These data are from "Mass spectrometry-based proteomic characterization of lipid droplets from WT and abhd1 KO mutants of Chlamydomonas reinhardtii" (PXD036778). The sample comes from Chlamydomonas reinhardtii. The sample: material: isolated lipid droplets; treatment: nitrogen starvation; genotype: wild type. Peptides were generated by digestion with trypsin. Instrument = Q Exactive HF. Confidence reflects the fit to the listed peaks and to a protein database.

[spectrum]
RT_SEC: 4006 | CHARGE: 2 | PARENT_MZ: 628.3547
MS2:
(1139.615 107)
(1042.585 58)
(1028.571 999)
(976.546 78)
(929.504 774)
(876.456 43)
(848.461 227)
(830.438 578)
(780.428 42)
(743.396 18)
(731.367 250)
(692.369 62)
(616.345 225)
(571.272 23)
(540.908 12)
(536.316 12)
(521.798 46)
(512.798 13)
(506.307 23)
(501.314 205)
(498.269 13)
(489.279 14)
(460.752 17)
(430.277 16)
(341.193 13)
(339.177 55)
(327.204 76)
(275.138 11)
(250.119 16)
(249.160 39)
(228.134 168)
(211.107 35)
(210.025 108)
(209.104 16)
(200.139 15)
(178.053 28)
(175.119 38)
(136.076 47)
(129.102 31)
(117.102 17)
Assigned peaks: 175.119 y1; 430.277 y4; 501.314 y5; 616.345 y6; 731.367 y7; 830.438 y8; 929.504 y9; 1028.571 y10; 228.134 b2; 327.204 b3; 211.107 b2-17; 200.139 a2
Rank 1: VQVVVDDAALAR
Match confidence: firm
Explained intensity: 74%; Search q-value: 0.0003; From protein: ABC transporter, multidrug resistance associated protein (CHLRE_02g097800v5, A0A2K3E226); Location: 1044-1055; Taxon: Chlamydomonas reinhardtii; Neutral mass: 1254.695 Da; Residues whose order the peaks leave open: V1-Q2, A9-A11